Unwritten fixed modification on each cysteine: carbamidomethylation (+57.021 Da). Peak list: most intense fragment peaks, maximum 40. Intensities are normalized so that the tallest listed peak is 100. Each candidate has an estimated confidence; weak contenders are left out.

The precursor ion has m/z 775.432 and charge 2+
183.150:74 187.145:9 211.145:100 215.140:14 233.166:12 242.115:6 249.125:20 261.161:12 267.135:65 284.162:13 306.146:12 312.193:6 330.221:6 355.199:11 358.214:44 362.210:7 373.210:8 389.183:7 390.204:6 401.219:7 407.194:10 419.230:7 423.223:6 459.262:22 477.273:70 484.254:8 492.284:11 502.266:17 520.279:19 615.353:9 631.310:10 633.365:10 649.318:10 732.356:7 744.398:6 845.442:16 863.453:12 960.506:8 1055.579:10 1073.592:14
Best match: LTSAFIETPIPLFT
Confidence: 0.99
Competing matches: -
Molecular formula: C75H116N14O21 | Theoretical neutral mass: 1548.8439 Da | Share of listed intensity explained: 91% | Protein: Filensin (BFSP1, Q12934) | Measured neutral mass: 1548.849 Da | Cleavage: one end was not made by the enzyme
Assignments: 183.150 = int PI-CO, 187.145 = a2+, 211.145 = int PI, 215.140 = b2+, 233.166 = int FI-CO, 249.125 = y2-H2O+, 261.161 = int FI, 267.135 = y2+, 284.162 = b3-H2O+, 306.146 = int SAF, 312.193 = int TPI, 355.199 = b4-H2O+, 358.214 = int PLF, 362.210 = y3-H2O+, 373.210 = b4+, 390.204 = int FIE, 407.194 = int TSAF, 419.230 = int SAFI, 459.262 = y4-H2O+, 477.273 = y4+, 492.284 = a5+, 502.266 = b5-H2O+, 520.279 = b5+, 615.353 = b6-H2O+, 633.365 = b6+, 744.398 = b7-H2O+, 845.442 = b8-H2O+, 863.453 = b8+, 960.506 = b9+, 1055.579 = b10-H2O+, 1073.592 = b10+

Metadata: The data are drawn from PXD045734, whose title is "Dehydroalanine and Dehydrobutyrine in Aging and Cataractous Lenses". Sample: Homo sapiens. Sample details: material: lens fiber cells; extract: urea-insoluble fraction; lens region: inner nucleus. The proteins had been digested by trypsin. The measurements used Q Exactive as the mass spectrometer and HCD for fragmentation.